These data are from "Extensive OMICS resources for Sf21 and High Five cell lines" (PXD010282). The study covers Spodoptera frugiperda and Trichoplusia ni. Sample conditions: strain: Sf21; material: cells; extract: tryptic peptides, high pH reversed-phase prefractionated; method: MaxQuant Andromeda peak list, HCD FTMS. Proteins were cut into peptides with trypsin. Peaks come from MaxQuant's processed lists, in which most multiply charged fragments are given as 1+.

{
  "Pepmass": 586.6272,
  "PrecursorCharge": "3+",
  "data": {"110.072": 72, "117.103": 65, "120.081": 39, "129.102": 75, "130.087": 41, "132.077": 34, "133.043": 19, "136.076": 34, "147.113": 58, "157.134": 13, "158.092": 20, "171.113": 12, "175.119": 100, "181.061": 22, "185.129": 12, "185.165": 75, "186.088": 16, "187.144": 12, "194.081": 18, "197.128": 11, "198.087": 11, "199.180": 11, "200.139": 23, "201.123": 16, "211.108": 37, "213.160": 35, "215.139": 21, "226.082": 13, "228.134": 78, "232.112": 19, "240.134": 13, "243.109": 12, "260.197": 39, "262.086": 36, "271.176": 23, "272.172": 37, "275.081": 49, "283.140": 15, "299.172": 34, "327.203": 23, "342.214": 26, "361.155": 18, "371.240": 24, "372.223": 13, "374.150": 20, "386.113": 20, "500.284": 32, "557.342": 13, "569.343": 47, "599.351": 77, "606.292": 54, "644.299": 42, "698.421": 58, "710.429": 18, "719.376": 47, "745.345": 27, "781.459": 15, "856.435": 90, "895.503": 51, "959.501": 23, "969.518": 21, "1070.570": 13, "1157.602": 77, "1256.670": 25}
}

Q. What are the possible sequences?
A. {"VQNC(+57.02)VSTIHLGC(+57.02)ELK": "99%"}

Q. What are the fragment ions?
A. imm H = 110.072, y_1-H2O = 129.102, y_1-NH3 = 130.087, imm C(cam) = 133.043, y_1 = 147.113, a_2 = 200.139, b_2-NH3 = 211.108, b_2 = 228.134, y_2 = 260.197, NC(+57.02)V internal = 374.150, y_5 = 606.292, y_6 = 719.376, y_7 = 856.435, y_8 = 969.518, y_9 = 1070.570, y_10 = 1157.602, y_11 = 1256.670

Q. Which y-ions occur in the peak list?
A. y1, y2, y5, y6, y7, y8, y9, y10 and y11.